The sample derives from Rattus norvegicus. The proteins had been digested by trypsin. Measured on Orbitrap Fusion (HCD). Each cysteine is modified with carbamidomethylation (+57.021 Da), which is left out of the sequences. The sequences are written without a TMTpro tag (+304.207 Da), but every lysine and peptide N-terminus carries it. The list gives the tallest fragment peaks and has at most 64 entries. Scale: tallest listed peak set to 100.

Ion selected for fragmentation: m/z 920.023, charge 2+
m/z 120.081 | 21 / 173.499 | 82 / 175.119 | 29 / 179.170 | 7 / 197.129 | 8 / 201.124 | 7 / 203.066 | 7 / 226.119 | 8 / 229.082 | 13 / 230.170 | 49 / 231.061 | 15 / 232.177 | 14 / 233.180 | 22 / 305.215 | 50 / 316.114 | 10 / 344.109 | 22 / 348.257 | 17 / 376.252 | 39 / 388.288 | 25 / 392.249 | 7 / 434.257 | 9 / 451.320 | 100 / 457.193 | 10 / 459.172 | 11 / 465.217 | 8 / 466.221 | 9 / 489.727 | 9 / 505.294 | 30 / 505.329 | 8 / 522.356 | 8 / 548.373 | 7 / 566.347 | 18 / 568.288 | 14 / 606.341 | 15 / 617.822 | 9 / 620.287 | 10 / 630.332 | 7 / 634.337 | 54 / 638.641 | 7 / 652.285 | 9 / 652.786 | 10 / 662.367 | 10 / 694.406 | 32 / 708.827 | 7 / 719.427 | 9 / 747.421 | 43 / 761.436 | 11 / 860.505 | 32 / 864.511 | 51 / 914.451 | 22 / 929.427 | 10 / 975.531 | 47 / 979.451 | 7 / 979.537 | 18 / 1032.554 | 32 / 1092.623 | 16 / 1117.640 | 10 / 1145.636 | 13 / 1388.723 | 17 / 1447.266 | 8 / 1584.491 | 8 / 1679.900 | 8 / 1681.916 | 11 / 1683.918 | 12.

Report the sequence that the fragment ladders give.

The precursor is at m/z 920.023, its charge is 2+, and its neutral mass is 1838.031 Da.

y series | from C-terminus | start H2O + H+ (19.018):
y1 451.320: +432.302 = K(+304.21)
y2 566.347: +115.027 = D
y3 694.406: +128.059 = Q
y5 864.511: +170.105 = a gap that may be A + V, or G + L/I (this step gives no order)
y6 979.537: +115.026 = D
y7 1092.623: +113.086 = L/I
What remains between the final y ion and the whole peptide (MH+)? 746.42 = a stretch that the mass alone does not identify

The b ions, taken from the N-terminus, build up from a proton (1.007):
b1 376.252: +375.245 = A with the terminal +304.21
b2 505.294: +129.042 = E
b3 634.337: +129.043 = E
b4 747.421: +113.084 = L/I
b5 860.505: +113.084 = L/I
b6 975.531: +115.026 = D
b7 1032.554: +57.023 = G
b8 1145.636: +113.082 = L/I
b10 1388.723: +243.087 = a gap that may be D + Q, or E + N, or G + W (this step gives no order)
Step from the last b ion to MH+ less water: 432.31 = K(+304.21)

AEELLDGIQDK is the matched peptide, and its calculated mass is 1838.028 Da. The masses do not tell L from I, so that choice is not read from the ladders.

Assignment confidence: 99%
Annotated peaks:
  305.215 cleaved tag
  348.257 a(1)
  376.252 b(1)
  451.320 y(1)
  505.294 b(2)
  566.347 y(2)
  606.341 a(3)
  634.337 b(3)
  694.406 y(3)
  719.427 a(4)
  747.421 b(4)
  860.505 b(5)
  864.511 y(5)
  975.531 b(6)
  979.537 y(6)
  1032.554 b(7)
  1092.623 y(7)
  1117.640 a(8)
  1145.636 b(8)
  1388.723 b(10)